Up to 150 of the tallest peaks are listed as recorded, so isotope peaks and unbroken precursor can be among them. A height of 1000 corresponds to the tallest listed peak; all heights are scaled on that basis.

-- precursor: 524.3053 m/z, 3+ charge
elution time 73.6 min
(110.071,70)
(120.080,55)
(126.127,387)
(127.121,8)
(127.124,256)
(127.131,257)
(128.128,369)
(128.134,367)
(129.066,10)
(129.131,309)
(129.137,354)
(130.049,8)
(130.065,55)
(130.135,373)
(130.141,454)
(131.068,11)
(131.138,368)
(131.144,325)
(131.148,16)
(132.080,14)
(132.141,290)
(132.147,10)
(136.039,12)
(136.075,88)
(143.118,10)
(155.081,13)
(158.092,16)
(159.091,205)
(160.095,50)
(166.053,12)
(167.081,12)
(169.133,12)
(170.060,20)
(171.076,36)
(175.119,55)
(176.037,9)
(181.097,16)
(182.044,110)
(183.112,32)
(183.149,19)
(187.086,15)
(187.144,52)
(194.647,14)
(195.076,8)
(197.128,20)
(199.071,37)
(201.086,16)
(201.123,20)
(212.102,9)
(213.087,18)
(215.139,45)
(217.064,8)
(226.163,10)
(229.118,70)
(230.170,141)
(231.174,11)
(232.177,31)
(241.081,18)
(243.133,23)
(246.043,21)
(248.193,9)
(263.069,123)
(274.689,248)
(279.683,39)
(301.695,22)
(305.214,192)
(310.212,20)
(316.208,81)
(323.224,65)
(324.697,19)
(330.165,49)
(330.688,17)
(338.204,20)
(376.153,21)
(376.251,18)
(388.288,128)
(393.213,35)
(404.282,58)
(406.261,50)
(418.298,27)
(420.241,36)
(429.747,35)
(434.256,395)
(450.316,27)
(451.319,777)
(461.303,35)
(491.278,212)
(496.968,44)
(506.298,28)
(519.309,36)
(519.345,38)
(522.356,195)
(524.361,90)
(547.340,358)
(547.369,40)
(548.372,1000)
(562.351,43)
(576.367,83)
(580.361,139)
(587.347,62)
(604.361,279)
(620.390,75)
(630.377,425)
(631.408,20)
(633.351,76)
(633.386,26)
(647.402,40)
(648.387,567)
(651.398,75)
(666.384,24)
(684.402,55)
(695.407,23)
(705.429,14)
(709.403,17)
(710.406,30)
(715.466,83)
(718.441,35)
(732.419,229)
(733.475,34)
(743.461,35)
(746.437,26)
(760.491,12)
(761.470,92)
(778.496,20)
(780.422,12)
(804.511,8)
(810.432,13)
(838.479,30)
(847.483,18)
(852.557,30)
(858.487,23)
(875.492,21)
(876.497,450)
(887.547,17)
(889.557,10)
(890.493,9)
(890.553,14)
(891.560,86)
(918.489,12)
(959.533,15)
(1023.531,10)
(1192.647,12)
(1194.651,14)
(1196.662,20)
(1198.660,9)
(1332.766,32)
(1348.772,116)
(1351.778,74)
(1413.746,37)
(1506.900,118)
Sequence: [TMTpro]-ELTLDM[Oxidation]PK[TMTpro] (confidence 99%)
Formula: C57[13C]14H121N11[15N]4O21S | Mass error: +0.5 ppm | Explained intensity: 67% | Cleavages seen: 7 of 7 | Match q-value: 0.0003 | Species: Mus musculus
Annotated peaks:
y1	451.319
y1++	226.163
y2	548.372
y2++	274.689
y3	695.407
y4	810.432
b1	434.256
b2	547.340
b3	648.387
b4	761.470
b5	876.497
b6	1023.531
y3-CH4SO	631.408
y4-CH4SO	746.437
b3-H2O	630.377
b4-H2O	743.461
b5-H2O	858.487
b6-CH4SO	959.533
a1	406.261
a2	519.345
a3	620.390
a4	733.475
int(LT-CO)	187.144
int(LT-H2O)	197.128
int(LD-CO)	201.123
int(LT)	215.139
int(LD)	229.118
int(DM[Oxidation])	263.069
int(TLD)	330.165
int(LDM[Oxidation])	376.153
intact tag	305.214
reporter	126.127
reporter	127.121
reporter	127.124
reporter	127.131
reporter	128.128
reporter	128.134
reporter	129.131
reporter	129.137
reporter	130.135
reporter	130.141
reporter	131.138
reporter	131.144
reporter	131.148
reporter	132.141
reporter	132.147

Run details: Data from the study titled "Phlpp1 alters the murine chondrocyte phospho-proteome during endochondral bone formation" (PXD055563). Species: Mus musculus. Recorded for this sample: material: chondrocytes; extract: total protein (unenriched); fraction: 02. Digestion was done with trypsin. The experiment used Orbitrap Fusion Lumos as its mass spectrometer.